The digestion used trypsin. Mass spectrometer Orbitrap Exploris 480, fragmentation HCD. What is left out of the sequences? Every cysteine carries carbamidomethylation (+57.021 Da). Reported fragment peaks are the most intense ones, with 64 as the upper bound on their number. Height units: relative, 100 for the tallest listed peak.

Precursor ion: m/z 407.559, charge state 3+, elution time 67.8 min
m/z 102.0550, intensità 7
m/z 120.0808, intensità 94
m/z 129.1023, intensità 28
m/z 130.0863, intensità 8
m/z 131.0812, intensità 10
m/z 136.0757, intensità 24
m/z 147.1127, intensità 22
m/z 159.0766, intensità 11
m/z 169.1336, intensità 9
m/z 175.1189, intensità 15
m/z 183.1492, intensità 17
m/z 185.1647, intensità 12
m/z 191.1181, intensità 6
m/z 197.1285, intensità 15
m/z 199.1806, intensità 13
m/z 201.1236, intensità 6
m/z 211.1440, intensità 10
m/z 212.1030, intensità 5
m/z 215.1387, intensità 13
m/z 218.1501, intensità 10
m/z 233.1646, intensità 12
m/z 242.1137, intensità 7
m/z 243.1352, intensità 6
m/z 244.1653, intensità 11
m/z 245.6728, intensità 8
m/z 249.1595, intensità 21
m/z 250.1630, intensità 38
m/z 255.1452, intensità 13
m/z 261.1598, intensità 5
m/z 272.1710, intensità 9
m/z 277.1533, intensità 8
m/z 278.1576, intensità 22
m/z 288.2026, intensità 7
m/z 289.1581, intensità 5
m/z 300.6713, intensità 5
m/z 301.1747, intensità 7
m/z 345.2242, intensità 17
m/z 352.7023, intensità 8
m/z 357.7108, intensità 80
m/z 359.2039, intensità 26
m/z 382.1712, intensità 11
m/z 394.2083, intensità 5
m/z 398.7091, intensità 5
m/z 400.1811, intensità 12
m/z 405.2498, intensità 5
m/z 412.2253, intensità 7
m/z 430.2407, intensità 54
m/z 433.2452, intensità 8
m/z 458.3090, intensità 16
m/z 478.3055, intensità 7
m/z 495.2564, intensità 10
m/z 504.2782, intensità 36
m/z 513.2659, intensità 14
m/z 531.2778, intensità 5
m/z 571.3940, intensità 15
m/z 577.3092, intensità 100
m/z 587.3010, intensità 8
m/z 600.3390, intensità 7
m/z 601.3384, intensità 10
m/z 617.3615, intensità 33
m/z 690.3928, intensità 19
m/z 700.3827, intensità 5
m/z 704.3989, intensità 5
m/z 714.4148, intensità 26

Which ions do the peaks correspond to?
175.1189 (y1 +R), 272.1710 (y2 +P), 359.2039 (y3 +S), 430.2407 (y4 +A), 577.3092 (y5 +F), 289.1581 (y5^2), 690.3928 (y6 +I), 159.0766 (b2 +AS), 531.2778 (b6), 255.1452 (y2-17), 212.1030 (b3-18), 400.1811 (b5-18), 513.2659 (b6-18), 131.0812 (a2), 120.0808 (imm(F))

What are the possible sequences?
ASATSIIFASPR (high, 99%)

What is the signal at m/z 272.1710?
That peak, m/z 272.1710, is y2: the last 2 residues (PR), charge 1+.